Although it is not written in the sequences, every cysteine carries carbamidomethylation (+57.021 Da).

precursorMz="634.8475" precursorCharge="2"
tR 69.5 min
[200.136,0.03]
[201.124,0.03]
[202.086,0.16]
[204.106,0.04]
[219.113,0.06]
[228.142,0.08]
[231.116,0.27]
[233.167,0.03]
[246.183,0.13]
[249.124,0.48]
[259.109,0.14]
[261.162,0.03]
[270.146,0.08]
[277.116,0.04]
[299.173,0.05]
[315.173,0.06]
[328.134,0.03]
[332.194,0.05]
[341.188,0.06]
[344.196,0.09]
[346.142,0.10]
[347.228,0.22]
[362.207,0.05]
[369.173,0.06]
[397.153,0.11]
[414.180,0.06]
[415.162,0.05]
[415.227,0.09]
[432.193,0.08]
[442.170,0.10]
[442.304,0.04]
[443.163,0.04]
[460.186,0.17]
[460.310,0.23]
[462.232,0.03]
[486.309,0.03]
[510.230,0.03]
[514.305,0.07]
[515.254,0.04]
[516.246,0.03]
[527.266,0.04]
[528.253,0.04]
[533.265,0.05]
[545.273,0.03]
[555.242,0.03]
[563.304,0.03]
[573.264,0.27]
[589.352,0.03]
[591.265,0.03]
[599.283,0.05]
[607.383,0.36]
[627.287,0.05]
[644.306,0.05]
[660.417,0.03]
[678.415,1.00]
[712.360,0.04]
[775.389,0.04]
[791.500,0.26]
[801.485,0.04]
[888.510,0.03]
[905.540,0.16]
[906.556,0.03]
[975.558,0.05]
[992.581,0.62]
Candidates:
* EFSNLAFLTVK, 0.99
PTMs: none; Elemental formula: C60H93N13O17; Explained intensity: 69%; Bonds covered: 8 of 10; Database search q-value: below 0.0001; Protein match: Carboxypeptidase (ctsa, A0A060WYC3); Location: 434-444; Organism: Oncorhynchus mykiss; Precursor neutral mass: 1267.680 Da; Order not fixed by the main ion series: E1-F2, V10-K11
Annotation: 246.18 y2 | 347.23 y3 | 460.31 y4 | 607.38 y5 | 678.42 y6 | 791.50 y7 | 905.54 y8 | 992.58 y9 | 277.12 b2 | 442.30 y4-H2O | 660.42 y6-H2O | 888.51 y8-NH3 | 975.56 y9-NH3 | 259.11 b2-H2O | 346.14 b3-H2O | 460.19 b4-H2O | 573.26 b5-H2O | 644.31 b6-H2O | 249.12 a2 | 201.12 internal TV | 219.11 internal AF | 299.17 internal NLA | 332.19 internal LAF | 344.20 internal FLT-H2O | 362.21 internal FLT | 462.23 internal FSNL

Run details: The biological source of the sample is Oncorhynchus mykiss. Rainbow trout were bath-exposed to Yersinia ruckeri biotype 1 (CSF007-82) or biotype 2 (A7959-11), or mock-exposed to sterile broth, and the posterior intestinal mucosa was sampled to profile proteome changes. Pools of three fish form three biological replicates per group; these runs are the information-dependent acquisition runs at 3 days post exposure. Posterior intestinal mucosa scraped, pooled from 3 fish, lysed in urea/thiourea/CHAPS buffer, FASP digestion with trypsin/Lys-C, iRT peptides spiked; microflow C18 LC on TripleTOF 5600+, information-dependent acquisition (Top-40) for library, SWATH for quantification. Conditions of this sample: material: posterior intestinal mucosa; treatment: Yersinia ruckeri biotype 2 (A7959-11) bath exposure; time: 3 days post exposure; extract: FASP tryptic digest. For digestion, trypsin was used. MS used: TripleTOF 5600.